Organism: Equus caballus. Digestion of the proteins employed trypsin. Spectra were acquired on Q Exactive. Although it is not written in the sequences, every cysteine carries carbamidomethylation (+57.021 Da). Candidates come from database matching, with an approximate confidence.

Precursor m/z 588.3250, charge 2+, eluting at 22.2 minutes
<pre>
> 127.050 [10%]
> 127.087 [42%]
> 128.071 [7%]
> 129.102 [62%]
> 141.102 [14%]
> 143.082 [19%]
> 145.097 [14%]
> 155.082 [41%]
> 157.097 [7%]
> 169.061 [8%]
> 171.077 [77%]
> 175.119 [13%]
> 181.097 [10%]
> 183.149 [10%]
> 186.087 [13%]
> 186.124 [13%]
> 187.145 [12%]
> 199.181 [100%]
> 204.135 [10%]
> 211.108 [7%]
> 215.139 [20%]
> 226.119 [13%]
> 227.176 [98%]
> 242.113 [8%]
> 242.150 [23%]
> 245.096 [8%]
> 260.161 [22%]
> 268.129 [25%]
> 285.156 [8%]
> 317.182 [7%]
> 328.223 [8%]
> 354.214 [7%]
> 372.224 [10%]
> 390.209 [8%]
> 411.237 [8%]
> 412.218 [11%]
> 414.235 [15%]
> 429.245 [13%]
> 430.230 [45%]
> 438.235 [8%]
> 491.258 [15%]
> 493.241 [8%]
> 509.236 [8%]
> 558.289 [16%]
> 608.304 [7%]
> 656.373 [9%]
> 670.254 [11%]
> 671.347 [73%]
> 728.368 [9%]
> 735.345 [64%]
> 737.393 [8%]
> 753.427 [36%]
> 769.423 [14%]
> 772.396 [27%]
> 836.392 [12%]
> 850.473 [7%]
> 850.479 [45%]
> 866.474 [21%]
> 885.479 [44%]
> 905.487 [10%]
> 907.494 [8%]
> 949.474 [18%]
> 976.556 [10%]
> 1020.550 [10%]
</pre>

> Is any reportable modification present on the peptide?
Yes. The peptide carries the following: oxidation on M6.

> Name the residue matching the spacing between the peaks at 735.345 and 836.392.
The two peaks differ by 101.047; this matches threonine (T), residue mass 101.048.

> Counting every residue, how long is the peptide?
11 amino acid residues.

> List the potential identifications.
1. ILLTPM(+15.99)TAGSR: 98%

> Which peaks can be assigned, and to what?
a2 199.181, b2 227.176, y7-CH4SO 671.347, y7 735.345, y9-CH4SO 885.479, y8-CH4SO 772.396, y9 949.474, y5 491.258, y1 175.119, y8 836.392, int(LLT) 328.223, y4 390.209

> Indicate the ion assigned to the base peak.
m/z 199.181 corresponds to a2, i.e. the first 2 residues (IL), charge 1+, minus CO.